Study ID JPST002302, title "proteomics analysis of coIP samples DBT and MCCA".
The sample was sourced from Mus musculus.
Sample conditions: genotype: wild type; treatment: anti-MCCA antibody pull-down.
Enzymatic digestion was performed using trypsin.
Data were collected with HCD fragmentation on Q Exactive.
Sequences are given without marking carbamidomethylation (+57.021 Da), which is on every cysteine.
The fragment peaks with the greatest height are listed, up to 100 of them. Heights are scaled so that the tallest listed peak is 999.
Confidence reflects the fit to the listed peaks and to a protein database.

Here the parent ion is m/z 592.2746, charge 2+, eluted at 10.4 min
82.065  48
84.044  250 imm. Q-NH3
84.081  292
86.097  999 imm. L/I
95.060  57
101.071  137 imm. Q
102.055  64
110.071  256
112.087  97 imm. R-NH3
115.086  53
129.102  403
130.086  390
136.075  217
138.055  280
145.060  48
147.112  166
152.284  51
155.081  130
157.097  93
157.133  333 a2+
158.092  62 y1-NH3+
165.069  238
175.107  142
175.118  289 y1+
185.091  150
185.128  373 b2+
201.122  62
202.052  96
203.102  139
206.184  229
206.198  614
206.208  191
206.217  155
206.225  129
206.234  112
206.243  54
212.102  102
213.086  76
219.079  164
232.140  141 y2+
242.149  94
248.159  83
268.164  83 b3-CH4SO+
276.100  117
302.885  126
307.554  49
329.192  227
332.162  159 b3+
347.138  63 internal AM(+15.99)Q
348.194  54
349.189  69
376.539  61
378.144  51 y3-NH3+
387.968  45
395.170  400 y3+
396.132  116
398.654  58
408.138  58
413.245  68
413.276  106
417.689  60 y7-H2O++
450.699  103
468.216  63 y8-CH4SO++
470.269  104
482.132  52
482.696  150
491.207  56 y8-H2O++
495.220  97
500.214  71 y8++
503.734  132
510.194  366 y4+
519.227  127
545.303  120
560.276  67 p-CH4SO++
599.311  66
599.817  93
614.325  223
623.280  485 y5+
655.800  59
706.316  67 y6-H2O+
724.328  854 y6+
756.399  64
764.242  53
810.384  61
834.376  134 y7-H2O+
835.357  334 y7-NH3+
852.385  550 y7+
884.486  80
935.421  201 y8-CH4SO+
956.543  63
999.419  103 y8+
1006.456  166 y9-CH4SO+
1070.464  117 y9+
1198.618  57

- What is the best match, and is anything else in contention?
  IAM(+15.99)QTLDM(+31.99)GR (confidence 90%)